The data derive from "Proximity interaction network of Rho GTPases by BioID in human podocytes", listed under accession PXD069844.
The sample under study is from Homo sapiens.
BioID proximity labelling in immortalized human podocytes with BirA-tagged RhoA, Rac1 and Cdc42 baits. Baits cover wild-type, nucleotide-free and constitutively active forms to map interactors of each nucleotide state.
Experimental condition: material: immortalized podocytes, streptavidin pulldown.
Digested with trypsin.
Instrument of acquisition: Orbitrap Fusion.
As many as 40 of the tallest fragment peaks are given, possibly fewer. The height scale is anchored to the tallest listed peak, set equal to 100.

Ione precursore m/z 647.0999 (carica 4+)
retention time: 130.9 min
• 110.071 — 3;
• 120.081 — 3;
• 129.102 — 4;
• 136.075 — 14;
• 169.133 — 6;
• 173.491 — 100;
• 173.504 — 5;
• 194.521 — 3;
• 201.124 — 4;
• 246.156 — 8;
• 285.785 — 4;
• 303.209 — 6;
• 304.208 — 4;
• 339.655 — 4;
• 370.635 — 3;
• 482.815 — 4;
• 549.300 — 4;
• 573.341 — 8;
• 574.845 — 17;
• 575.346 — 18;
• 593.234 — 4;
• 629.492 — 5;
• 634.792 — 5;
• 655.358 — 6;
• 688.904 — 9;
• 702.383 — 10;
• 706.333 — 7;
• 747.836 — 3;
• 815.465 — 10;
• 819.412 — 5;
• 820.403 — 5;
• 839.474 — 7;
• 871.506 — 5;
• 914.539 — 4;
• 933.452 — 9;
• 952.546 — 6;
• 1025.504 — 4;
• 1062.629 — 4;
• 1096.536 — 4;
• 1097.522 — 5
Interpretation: YHYELLNYIDLPVLAIHGK(cm)QK [0.35]
Measured neutral mass: 2584.370 Da
Explained peaks: 655.358 (y5), 839.474 (y7), 952.546 (y8), 574.845 (y10++), 688.904 (y12++), 593.234 (b4), 706.333 (b5), 819.412 (b6), 933.452 (b7), 1096.536 (b8), 129.102 (y1-H2O), 110.071 (immonium H), 136.075 (immonium Y), 575.346 (y10++ isotope)